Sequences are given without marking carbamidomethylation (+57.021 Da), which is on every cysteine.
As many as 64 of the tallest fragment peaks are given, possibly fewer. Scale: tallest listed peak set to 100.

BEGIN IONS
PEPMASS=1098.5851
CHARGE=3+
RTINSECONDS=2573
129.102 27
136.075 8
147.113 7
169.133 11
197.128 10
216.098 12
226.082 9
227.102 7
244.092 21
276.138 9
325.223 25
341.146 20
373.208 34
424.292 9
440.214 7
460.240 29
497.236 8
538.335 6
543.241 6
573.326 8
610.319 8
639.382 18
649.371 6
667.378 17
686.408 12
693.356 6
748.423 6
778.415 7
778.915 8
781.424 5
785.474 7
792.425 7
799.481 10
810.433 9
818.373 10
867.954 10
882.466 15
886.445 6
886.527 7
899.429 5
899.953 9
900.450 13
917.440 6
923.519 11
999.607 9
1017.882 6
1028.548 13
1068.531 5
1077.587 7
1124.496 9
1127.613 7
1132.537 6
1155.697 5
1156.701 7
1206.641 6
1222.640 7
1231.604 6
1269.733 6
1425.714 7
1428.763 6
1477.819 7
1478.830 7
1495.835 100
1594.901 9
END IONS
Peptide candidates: {"NEPVKVNTPGSVSDM(+15.99)KVPENGVLTVLISPEK": 0.99}
Mods: oxidation on M15
Molecular formula: C143H241N37O49S
Theoretical neutral mass: 3292.7225 Da
Mass error: +3.3 ppm
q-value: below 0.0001
Measured neutral mass: 3292.733 Da
Matched peaks: {"y1-H2O": 129.102, "y1": 147.113, "int PV-CO": 169.133, "int PV": 197.128, "a2": 216.098, "b2-H2O": 226.082, "int EP": 227.102, "b2": 244.092, "int M(+15.99)K": 276.138, "int PVK": 325.223, "b3": 341.146, "y3": 373.208, "int PVKV": 424.292, "b4": 440.214, "y4": 460.240, "int PENGV": 497.236, "int PVKVN": 538.335, "int PGSVSD": 543.241, "y5": 573.326, "int PENGVL": 610.319, "a6": 639.382, "b6-H2O": 649.371, "b6": 667.378, "y6": 686.408, "y14^2+": 748.423, "b7": 781.424, "y7": 785.474, "b8": 882.466, "y8": 886.527, "b17^2+": 899.953, "b17^2+ isotope": 900.450, "y9": 999.607, "y11": 1155.697, "y11 isotope": 1156.701, "y23^2+": 1206.641, "b12": 1222.640, "y12": 1269.733, "y14-H2O": 1477.819, "y14-H2O isotope": 1478.830, "y14": 1495.835, "y15": 1594.901}

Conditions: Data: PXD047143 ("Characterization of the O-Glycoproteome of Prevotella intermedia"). The sample was sourced from Prevotella intermedia ATCC 25611 = DSM 20706. Prevotella intermedia was fractionated into membrane, soluble, detergent-extracted inner membrane and outer membrane vesicle samples to characterise its O-glycoproteome. Some membrane and vesicle samples were partially deglycosylated with trifluoromethanesulfonic acid. Proteins were separated by SDS-PAGE into 12 gel segments, digested and analysed by LC-MS/MS. Experimental condition: strain: ATCC 25611. The protein sample was treated with trypsin for digestion. Spectrometer: Orbitrap Fusion Lumos.